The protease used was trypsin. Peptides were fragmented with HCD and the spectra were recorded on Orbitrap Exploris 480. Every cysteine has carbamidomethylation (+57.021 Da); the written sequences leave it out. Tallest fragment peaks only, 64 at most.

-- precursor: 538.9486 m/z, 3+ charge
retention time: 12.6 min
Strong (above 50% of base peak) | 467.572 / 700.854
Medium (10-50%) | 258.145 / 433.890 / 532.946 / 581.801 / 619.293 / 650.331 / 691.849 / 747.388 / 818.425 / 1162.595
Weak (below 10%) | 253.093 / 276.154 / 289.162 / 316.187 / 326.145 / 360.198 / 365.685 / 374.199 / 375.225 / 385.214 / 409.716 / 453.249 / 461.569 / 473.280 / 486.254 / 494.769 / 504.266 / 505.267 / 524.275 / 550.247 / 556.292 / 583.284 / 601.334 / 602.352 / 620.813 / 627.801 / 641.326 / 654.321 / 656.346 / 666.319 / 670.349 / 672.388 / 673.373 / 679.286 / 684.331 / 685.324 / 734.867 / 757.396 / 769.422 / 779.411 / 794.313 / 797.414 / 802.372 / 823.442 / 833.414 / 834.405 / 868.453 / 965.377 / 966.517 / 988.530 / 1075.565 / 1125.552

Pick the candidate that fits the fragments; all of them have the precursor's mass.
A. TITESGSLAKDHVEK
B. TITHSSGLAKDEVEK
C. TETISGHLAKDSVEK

Selected: B, TITHSSGLAKDEVEK. Ion matches (b and y): 11 for A, 25 for B and 6 for C.

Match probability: 99%
What each peak is:
m/z 700.85: y13++
m/z 467.57: y13+++
m/z 650.33: y12++
m/z 581.80: y11++
m/z 1162.60: y11
m/z 532.95: p-H2O+++
m/z 619.29: y5
m/z 691.85: y13-H2O++
m/z 433.89: y12+++
m/z 818.43: y7
m/z 747.39: y6
m/z 258.15: y2-H2O
m/z 797.41: b8
m/z 276.15: y2
m/z 409.72: y7++
m/z 684.33: b7
m/z 868.45: b9
m/z 505.27: y14+++
m/z 641.33: y12-H2O++
m/z 1075.57: y10
m/z 504.27: y4
m/z 374.20: y6++
m/z 326.15: int. THS
m/z 375.23: y3
m/z 316.19: b3
m/z 620.81: b12++
m/z 666.32: b7-H2O
m/z 486.25: y4-H2O
m/z 988.53: y9
m/z 556.29: b11++
m/z 757.40: y14++
m/z 365.69: y6-NH3++
m/z 769.42: a8
m/z 453.25: b4
m/z 670.35: b13++
m/z 779.41: b8-H2O
m/z 734.87: b14++
m/z 494.77: y9++